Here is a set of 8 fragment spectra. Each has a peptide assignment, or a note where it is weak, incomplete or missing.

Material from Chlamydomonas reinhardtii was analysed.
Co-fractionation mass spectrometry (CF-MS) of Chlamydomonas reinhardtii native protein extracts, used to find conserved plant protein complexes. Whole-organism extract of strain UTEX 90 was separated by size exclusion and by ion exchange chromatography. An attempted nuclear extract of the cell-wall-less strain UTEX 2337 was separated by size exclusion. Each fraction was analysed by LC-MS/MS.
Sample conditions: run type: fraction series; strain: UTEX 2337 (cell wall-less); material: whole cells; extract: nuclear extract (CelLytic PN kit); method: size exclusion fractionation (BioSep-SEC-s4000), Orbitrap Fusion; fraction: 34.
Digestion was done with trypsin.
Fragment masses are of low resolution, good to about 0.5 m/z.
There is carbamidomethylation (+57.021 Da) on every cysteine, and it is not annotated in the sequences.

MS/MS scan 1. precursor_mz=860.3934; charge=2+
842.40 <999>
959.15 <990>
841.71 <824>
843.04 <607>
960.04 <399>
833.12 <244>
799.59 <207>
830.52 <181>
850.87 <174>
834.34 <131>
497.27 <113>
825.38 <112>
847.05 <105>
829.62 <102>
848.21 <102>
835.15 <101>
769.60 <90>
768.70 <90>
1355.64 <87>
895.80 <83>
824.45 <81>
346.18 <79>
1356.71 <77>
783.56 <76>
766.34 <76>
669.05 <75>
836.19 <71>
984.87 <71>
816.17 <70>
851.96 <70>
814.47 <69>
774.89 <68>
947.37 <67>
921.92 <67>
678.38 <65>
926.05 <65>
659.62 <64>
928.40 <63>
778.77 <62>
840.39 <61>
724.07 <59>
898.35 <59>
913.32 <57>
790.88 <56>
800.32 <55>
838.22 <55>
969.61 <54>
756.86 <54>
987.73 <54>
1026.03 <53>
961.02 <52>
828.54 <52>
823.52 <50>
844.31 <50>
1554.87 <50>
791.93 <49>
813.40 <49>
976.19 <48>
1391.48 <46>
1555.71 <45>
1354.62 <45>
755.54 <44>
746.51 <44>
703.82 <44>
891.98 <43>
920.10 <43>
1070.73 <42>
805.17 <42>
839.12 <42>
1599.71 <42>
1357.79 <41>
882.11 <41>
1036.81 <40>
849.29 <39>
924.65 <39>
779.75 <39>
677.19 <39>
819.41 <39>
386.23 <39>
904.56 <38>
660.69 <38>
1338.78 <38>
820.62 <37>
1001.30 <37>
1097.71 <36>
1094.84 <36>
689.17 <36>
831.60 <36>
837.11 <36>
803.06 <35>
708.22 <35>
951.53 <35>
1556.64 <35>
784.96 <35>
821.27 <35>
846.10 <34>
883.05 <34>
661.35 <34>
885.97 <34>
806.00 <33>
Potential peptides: not identified

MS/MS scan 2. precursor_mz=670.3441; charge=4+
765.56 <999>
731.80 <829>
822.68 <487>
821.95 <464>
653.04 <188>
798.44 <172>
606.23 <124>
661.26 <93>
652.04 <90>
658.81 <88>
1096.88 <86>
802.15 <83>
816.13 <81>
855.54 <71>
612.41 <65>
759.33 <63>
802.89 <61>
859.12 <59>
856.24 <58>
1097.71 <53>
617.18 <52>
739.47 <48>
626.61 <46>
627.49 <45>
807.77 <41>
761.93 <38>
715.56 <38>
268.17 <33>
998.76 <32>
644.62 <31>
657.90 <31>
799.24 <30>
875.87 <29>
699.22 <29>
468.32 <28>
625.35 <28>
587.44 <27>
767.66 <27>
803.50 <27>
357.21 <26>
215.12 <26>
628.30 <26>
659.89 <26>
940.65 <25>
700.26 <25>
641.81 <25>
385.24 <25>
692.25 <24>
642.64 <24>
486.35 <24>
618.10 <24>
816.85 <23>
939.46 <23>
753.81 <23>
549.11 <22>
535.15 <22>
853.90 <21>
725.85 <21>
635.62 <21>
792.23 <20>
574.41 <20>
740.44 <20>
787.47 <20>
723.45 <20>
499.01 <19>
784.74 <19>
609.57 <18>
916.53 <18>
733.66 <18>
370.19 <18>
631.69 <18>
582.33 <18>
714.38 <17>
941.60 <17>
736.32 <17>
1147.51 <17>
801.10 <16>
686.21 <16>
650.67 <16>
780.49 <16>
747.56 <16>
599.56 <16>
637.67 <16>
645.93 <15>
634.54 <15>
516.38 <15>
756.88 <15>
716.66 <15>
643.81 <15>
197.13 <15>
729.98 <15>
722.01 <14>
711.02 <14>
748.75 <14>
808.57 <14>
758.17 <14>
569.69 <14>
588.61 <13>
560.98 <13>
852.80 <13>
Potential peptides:
- LTAVTPVDMFPHTDHVETVAVLER via the M+1 peak [near certain, 99%]
Labelled peaks: b2 = 215.12 | b3-18 = 268.17 | b4 = 385.24 | b5-18 = 468.32 | b5 = 486.35 | y5 = 587.44 | y5 13C = 588.61 | b18-18^3 = 658.81 | y19^3 = 731.80 | y21^3 = 798.44 | y14^2 = 802.15 | y22-18^3 or y22-17^3 = 816.13 | y22^3 = 821.95 | y19^2 = 1096.88

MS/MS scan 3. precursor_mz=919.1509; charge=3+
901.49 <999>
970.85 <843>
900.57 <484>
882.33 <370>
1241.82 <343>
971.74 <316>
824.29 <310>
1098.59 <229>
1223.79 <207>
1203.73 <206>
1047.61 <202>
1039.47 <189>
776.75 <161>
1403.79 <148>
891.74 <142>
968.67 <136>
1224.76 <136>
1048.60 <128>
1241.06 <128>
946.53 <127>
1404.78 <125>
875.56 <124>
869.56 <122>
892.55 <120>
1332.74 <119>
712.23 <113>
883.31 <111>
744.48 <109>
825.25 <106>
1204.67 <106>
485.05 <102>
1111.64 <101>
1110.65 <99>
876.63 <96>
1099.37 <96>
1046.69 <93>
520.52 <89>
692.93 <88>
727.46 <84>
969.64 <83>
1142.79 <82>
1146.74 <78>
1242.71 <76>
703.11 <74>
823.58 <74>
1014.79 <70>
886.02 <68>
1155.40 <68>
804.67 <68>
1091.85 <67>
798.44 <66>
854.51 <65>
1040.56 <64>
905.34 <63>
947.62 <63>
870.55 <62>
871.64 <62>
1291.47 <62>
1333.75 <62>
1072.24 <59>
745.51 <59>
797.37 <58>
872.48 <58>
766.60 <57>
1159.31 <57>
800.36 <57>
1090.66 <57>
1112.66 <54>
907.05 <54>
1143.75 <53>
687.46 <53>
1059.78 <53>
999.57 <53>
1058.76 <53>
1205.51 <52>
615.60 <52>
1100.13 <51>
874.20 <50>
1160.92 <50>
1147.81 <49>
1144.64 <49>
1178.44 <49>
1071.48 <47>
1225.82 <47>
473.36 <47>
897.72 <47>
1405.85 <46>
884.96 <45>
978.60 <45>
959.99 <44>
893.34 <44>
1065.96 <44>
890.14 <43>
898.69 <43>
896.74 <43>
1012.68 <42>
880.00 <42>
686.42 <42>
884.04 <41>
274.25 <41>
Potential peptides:
- RQDVLDAAVAALKAEGVTAMGLQGDVR via the M+1 peak [near certain, 99%]
Labelled peaks: y2 = 274.25 | b9^2 = 485.05 | b10^2 = 520.52 | y6 = 687.46 | b14^2 = 712.23 | b6 = 727.46 | y7 = 744.48 | y7 13C = 745.51 | y15^2 = 766.60 | b15^2 = 776.75 | b7 = 798.44 | y25^3 = 824.29 | b8 = 869.56 | b8 13C = 870.55 | y8 = 875.56 | y9 = 946.53 | y9 13C = 947.62 | b9 = 968.67 | b9 13C = 969.64 | y21^2 = 1014.79 | y10 = 1047.61 | y10 13C = 1048.60 | y22^2 = 1072.24 | b11 = 1110.65 | b23^2 = 1155.40 | y24^2 = 1178.44 | y12 = 1203.73 | y12 13C = 1204.67 | b12 = 1223.79 | b12 13C = 1224.76 | b25^2 = 1241.06 | y13 = 1332.74 | y13 13C = 1333.75 | y14 = 1403.79 | y14 13C = 1404.78

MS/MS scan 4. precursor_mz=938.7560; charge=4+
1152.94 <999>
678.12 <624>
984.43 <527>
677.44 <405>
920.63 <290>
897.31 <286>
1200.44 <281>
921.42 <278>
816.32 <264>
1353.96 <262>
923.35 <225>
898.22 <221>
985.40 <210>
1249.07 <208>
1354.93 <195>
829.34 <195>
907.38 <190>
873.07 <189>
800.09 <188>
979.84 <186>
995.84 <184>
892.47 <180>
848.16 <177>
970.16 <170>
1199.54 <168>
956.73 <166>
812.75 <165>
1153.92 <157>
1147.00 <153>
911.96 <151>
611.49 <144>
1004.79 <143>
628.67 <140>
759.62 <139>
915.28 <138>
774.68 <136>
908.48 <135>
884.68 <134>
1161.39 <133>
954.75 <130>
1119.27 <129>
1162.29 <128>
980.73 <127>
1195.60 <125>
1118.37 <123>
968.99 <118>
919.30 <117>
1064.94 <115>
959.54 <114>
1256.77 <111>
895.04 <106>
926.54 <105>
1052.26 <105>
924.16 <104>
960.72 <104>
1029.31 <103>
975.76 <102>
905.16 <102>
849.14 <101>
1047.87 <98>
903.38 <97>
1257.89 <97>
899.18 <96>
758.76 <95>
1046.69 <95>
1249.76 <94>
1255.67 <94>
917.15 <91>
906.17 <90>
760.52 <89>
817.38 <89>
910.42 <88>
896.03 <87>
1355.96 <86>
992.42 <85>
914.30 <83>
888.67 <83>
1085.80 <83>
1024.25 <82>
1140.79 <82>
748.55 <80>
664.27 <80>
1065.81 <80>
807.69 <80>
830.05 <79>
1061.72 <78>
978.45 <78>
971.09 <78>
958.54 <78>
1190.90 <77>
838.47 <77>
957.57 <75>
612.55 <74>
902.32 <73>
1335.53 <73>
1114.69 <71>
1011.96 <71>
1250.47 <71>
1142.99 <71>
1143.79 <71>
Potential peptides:
- APQPEAQYRVDPDGVAVITLN(+0.98)YPPLNALHPLLLR [toss-up, 55%]
- APQPEAQYRVDPDGVAVITLNYPPLNALHPLLLR via the M+1 peak [long shot, 20%]
- APQPEAQYRVDPDGVAVITLNYPPLN(+0.98)ALHPLLLR [long shot, 15%]
Labelled peaks (best match): y5 = 611.49 | y5 13C = 612.55 | y6 = 748.55 | b16^2 = 848.16 | b19^2 = 1004.79 | y9 = 1046.69 | y20^2 = 1114.69 | y31^3 = 1152.94 | b11 = 1255.67 | y11 = 1256.77 | y11 13C = 1257.89 | y12 or b25^2 = 1353.96

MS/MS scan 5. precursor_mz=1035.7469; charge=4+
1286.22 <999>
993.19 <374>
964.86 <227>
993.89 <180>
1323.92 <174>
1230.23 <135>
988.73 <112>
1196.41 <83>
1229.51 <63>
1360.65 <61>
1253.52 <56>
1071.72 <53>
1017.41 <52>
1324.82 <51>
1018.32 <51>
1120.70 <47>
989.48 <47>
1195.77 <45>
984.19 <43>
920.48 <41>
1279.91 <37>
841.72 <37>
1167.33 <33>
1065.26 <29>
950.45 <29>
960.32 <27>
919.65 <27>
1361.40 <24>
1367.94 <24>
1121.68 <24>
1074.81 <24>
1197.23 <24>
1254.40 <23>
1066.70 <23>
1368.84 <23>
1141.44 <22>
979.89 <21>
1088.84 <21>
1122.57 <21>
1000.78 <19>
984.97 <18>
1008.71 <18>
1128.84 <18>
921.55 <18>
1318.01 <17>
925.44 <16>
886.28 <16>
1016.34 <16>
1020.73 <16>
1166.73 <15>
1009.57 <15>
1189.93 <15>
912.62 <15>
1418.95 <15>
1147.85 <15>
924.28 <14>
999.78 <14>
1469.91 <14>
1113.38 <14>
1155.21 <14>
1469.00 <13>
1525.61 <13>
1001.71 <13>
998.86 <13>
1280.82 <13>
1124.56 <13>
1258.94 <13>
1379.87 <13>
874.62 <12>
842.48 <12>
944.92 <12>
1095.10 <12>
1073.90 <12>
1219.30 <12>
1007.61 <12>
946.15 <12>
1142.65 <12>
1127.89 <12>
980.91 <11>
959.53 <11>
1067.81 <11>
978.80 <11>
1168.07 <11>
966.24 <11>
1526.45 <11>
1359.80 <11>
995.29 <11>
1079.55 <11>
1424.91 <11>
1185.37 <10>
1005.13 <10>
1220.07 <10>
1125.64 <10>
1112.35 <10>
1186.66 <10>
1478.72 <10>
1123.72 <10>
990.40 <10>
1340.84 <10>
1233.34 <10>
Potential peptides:
- AVNPATSDYAVITGVEIHNWAAHLEEGGDPSMEFIAPTK via the M+2 peak [likely, 65%]
Labelled peaks: y18^2 = 964.86 | y10 = 1120.70 | y10 13C = 1121.68 | b14 = 1360.65

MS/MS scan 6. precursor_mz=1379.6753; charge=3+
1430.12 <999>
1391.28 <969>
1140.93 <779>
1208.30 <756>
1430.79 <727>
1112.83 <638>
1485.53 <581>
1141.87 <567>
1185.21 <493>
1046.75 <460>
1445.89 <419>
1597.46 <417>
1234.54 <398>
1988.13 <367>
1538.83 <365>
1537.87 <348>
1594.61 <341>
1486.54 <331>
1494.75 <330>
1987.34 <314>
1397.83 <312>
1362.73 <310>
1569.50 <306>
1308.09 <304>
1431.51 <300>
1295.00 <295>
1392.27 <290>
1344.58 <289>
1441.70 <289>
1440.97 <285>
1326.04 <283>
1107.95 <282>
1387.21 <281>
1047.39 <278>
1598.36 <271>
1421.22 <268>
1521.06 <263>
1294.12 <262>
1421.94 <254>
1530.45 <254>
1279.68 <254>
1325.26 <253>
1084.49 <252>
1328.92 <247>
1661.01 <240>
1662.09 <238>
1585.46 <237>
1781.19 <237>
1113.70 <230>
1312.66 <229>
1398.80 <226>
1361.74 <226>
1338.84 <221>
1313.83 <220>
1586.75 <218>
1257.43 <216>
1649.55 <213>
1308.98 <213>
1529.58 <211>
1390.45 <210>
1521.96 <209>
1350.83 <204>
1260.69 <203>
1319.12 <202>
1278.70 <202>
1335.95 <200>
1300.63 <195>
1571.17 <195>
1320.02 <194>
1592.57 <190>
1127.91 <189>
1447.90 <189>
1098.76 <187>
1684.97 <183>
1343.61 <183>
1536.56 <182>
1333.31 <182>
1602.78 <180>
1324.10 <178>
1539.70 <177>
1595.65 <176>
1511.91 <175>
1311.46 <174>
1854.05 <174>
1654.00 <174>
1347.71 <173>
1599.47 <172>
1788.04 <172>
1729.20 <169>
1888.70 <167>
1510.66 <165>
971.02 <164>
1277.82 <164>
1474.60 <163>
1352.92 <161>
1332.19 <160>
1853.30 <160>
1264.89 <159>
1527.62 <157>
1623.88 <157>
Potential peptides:
- YPTAGSSSAQEAQPFFVNSPLGIYLIHN(+0.98)GNLTNTEELR [toss-up, 45%]
- YPTAGSSSAQEAQPFFVNSPLGIYLIHNGN(+0.98)LTNTEELR [long shot, 15%]
- YPTAGSSSAQEAQPFFVNSPLGIYLIHNGNLTN(+0.98)TEELR [long shot, 10%]
- YPTAGSSSAQEAQPFFVN(+0.98)SPLGIYLIHNGNLTNTEELR [long shot, 10%]
Localization is not certain.
Labelled peaks (best match): y19^2 = 1084.49 | y21^2 = 1185.21 | y22^2 = 1234.54 | b24^2 = 1257.43 | b13 = 1278.70 | y23^2 = 1308.09 | y25^2 = 1430.12 | y13 = 1511.91 | y28^2 = 1594.61 | y32^2 = 1781.19 | y35^2 = 1888.70 | y37^2 = 1987.34

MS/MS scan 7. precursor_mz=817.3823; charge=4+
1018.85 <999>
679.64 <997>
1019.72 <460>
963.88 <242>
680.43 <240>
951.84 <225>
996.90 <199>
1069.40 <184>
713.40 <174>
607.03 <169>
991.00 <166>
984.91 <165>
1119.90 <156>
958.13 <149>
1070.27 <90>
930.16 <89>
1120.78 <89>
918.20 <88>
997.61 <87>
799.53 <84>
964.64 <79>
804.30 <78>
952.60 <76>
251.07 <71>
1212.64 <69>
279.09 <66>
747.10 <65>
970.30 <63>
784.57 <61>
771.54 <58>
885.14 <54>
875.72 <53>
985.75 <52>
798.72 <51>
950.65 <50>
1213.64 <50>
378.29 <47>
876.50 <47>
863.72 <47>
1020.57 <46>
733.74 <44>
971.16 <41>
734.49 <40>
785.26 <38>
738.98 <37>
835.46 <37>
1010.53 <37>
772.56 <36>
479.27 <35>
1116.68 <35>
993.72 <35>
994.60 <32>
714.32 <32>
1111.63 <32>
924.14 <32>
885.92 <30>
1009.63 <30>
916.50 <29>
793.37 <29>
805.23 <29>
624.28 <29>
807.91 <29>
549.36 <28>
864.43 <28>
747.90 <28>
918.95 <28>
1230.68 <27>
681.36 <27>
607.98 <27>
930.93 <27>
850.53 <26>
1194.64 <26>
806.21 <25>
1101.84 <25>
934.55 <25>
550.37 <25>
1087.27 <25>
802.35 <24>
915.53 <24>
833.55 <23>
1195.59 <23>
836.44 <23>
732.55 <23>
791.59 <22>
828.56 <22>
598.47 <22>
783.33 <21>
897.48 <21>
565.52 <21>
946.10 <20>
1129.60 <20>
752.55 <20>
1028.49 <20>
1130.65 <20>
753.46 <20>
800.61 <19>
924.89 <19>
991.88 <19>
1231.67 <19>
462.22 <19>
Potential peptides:
- DYVTYEGSLTTPPCSEGLLWHVMTQPQR via the M+1 peak [long shot, 35%]
- DYVTYEGSLTTPPCSEGLLWHVMTQ(+0.98)PQR [long shot, 25%]
- DYVTYEGSLTTPPCSEGLLWHVMTQPQ(+0.98)R [long shot, 25%]
Deamidation and a 13C precursor both add about 1 Da.
Labelled peaks (best match): a2 = 251.07 | b2 = 279.09 | b3 = 378.29 | b4 = 479.27 | b5-18 = 624.28 | y17^3 = 679.64 | y25^3 = 963.88 | y17^2 = 1018.85 | b9 = 1028.49 | y18^2 = 1069.40 | y19^2 = 1119.90 | b10 = 1129.60 | b11 = 1230.68 | b11 13C = 1231.67

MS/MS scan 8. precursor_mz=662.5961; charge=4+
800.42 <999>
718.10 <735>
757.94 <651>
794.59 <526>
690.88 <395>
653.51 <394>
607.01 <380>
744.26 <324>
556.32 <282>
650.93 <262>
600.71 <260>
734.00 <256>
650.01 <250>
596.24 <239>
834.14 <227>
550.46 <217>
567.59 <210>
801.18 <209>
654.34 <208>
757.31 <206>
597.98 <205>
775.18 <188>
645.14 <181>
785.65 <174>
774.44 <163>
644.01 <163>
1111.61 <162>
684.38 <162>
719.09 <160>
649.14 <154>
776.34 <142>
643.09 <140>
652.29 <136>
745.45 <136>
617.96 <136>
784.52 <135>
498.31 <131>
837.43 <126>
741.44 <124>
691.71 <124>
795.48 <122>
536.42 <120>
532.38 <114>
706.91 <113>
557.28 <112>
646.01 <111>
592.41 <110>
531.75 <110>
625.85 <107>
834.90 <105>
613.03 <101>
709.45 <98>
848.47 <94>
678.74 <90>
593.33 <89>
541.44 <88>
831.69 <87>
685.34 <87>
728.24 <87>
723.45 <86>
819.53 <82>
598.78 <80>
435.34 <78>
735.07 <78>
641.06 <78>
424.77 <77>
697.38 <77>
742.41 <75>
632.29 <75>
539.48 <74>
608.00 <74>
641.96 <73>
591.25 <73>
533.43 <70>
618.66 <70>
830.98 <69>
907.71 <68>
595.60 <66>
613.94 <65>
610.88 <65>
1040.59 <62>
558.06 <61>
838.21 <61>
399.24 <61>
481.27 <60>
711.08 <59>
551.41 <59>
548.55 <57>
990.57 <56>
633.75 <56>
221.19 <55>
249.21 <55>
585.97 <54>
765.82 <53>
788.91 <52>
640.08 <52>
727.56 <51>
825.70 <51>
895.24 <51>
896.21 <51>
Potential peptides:
- FTQAEGSHQLLISTATLGGHVSVHR via the M+1 peak [near certain, 99%]
Labelled peaks: a2 = 221.19 | b2 = 249.21 | y8^2 = 424.77 | y4 = 498.31 | b10^2 = 550.46 | b11^2 = 607.01 | y12^2 = 617.96 | y20^3 = 690.88 | b13^2 = 706.91 | y14^2 = 718.10 | y15^2 or y7-17 = 774.44 | y23^3 = 800.42 | y16^2 = 830.98 | y8 = 848.47 | y17^2 = 895.24